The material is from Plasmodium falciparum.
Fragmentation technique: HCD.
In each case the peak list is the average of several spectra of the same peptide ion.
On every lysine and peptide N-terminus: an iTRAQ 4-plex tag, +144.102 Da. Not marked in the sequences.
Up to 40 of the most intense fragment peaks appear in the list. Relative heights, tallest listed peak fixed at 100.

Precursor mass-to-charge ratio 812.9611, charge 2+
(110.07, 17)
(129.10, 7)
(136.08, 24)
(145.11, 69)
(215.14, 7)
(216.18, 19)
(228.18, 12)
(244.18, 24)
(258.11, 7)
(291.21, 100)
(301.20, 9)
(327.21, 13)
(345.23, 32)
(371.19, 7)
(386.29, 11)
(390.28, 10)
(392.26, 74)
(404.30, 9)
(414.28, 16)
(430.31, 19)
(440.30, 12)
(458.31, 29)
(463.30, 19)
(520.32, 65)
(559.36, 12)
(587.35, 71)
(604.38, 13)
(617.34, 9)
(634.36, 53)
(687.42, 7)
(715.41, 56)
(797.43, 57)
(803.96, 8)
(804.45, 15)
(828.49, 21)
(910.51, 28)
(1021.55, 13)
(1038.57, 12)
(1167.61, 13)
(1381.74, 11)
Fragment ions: 291.21 [y1]; 392.26 [y2]; 463.30 [y3]; 520.32 [y4]; 634.36 [y5]; 797.43 [y6]; 910.51 [y7]; 1038.57 [y8]; 1167.61 [y9]; 1381.74 [y11]; 244.18 [b1]; 345.23 [b2]; 458.31 [b3]; 587.35 [b4]; 715.41 [b5]; 828.49 [b6]; 617.34 [y5-NH3]; 1021.55 [y8-NH3]; 327.21 [b2-H2O]; 440.30 [b3-H2O]; 216.18 [a1]; 430.31 [a3]; 559.36 [a4]; 687.42 [a5]; 803.96 [precursor-H2O(2+)]; 804.45 [precursor-NH3(2+)]; 215.14 [int TL]; 258.11 [int EQ]; 371.19 [int LEQ]; 136.08 [immonium Y]; 145.11 [whole tag]
Call: VTLEQLYNGATK (confidence 99%)
Matched intensity: 90%; Backbone bonds with an ion: 11 of 11; Stretches of unproven order: none